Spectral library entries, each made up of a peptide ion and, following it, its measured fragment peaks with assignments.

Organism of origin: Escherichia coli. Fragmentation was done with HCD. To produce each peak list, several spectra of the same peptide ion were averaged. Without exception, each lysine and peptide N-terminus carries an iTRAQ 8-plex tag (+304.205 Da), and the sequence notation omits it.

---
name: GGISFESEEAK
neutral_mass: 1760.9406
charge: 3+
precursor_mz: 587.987
mz_array: [475.319, 451.319, 102.056, 201.184, 219.195, 522.356, 619.373, 601.364, 419.255, 532.338, 362.233, 166.103, 305.211, 205.192, 145.101, 217.083, 895.484, 766.442, 143.101, 651.402, 223.202, 447.324, 203.185, 504.345, 207.114, 199.073, 147.109, 163.099, 175.121, 149.117, 189.089, 139.088, 221.196, 867.475, 163.112, 301.185, 145.111, 157.098, 110.072, 748.428, 964.506, 277.120, 323.223, 141.103, 141.094, 161.112, 259.094, 165.119, 235.109, 560.412, 162.096, 241.083, 159.105, 143.110, 404.282, 153.109, 171.077, 129.103, 158.082, 188.111, 591.376, 233.133, 101.072, 160.089]
intensity_array: [100, 82, 78, 71, 66, 63, 58, 53, 48, 48, 40, 35, 31, 29, 27, 27, 26, 26, 25, 24, 24, 24, 24, 23, 23, 23, 22, 21, 21, 20, 20, 18, 17, 17, 16, 16, 16, 14, 14, 14, 13, 13, 13, 12, 12, 12, 12, 12, 12, 12, 12, 11, 11, 10, 10, 10, 10, 9, 8, 8, 8, 8, 8, 7]
annotation: [null, "y1", "immonium E", null, null, "y2", "b4", "b4-H2O", "b2", "b3", "b1", null, "whole tag", null, null, null, "b6", "b5", null, "y3", null, null, null, "a3", null, null, null, null, null, null, null, null, null, "y5", null, null, null, null, null, "b5-H2O", "b7-H2O", null, null, null, null, null, null, null, null, null, null, null, null, null, null, null, null, null, null, null, "a4", null, null, null]
Estimated confidence: secure

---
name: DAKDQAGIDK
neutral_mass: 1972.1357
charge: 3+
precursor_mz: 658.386
mz_array: [201.184, 219.195, 166.103, 163.099, 420.240, 451.319, 205.192, 145.101, 147.109, 203.185, 323.222, 110.072, 165.119, 305.211, 163.112, 143.101, 519.806, 834.978, 175.120, 161.111, 223.202, 141.103, 149.117, 157.098, 221.196, 139.087, 159.105, 145.111, 160.089, 188.111, 141.094, 619.365, 566.347, 736.456, 491.275, 162.096, 583.838, 158.082, 647.867, 1013.596, 626.877, 877.990, 101.072, 143.110, 734.398, 199.109, 129.103, 762.421, 761.927, 172.108, 1364.737, 362.234, 907.527, 916.028, 820.421, 188.151, 171.078, 605.360, 165.102, 463.285, 374.233, 462.296, 918.519, 103.089]
intensity_array: [100, 64, 50, 31, 31, 27, 27, 26, 25, 24, 24, 22, 22, 22, 21, 20, 19, 18, 17, 16, 15, 15, 15, 14, 14, 14, 13, 13, 12, 11, 11, 9, 9, 9, 9, 9, 9, 9, 9, 8, 8, 6, 6, 6, 6, 6, 5, 5, 5, 5, 5, 5, 4, 4, 4, 4, 4, 4, 4, 4, 4, 4, 4, 4]
annotation: [null, null, null, null, "b1", "y1", null, null, null, null, null, null, null, "whole tag", null, null, "b4²⁺", null, null, null, null, null, null, null, null, null, null, null, null, null, null, "b6²⁺", "y2", "y4", "b2", null, "b5²⁺", null, "b7²⁺", null, null, null, "immonium Q", null, null, null, null, "b9²⁺ M+1", "b9²⁺", null, null, null, null, null, null, null, null, null, null, "a2", null, "b3²⁺", "y6-NH3", null]
Estimated confidence: secure